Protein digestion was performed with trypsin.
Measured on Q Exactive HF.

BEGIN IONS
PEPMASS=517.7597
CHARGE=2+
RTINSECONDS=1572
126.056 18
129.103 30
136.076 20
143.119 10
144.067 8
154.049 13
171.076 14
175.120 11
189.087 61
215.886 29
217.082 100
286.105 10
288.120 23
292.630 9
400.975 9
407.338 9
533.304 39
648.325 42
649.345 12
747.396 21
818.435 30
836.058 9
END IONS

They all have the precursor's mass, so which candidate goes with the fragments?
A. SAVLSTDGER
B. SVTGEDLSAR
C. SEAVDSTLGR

Answer: C

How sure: 99%
Ion assignments:
| m/z | ion |
|---|---|
| 217.082 | b2+ |
| 189.087 | a2+ |
| 648.325 | y6+ |
| 533.304 | y5+ |
| 818.435 | y8+ |
| 288.120 | b3+ |
| 747.396 | y7+ |
| 175.120 | y1+ |